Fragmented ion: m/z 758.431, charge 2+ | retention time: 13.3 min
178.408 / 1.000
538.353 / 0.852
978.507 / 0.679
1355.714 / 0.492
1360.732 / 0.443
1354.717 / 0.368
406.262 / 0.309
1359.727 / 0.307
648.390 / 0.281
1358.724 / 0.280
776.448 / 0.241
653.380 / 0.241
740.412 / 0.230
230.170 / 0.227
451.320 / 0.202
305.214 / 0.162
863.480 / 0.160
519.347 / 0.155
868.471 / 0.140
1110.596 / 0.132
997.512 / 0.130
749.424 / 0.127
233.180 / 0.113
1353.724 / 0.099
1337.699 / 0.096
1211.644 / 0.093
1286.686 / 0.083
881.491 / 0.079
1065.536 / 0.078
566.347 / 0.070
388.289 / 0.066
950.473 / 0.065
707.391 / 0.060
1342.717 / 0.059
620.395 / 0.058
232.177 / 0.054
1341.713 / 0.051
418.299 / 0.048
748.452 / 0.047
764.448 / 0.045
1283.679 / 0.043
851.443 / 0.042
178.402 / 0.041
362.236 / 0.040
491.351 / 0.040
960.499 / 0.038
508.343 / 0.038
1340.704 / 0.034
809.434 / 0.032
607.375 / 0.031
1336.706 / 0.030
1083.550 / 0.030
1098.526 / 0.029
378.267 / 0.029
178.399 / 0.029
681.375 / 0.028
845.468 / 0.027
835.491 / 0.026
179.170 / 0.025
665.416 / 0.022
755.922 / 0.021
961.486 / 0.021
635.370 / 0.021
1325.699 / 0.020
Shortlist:
  (tmtpro)-TLEQSN(deam)SK(tmtpro): 0.99
Modifications: a TMTpro tag on the N-terminus, deamidation on N6 and a TMTpro tag on K8 | Share of listed intensity explained: 49% | Bonds covered: 7 of 7 | Observed mass: 1514.847 Da | Stretches of unproven order: none
Matched peaks: 305.214 intact tag, 378.267 a1, 406.262 b1, 451.320 y1, 491.351 a2, 519.347 b2, 538.353 y2, 620.395 a3, 635.370 y3-H2O, 648.390 b3, 653.380 y3, 740.412 y4, 748.452 a4, 749.424 p-H2O(2+), 776.448 b4, 835.491 a5, 845.468 b5-H2O, 851.443 y5-NH3, 863.480 b5, 868.471 y5, 960.499 b6-H2O, 961.486 b6-NH3, 978.507 b6, 997.512 y6, 1065.536 b7, 1110.596 y7

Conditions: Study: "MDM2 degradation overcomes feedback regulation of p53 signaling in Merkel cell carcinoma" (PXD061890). Sample from Homo sapiens. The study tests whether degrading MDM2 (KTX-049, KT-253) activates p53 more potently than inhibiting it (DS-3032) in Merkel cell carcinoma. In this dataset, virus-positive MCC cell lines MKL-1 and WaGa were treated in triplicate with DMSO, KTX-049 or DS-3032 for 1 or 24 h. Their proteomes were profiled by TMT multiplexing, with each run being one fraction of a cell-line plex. For digestion, trypsin was used. Spectra were recorded on Orbitrap Fusion Lumos using HCD fragmentation.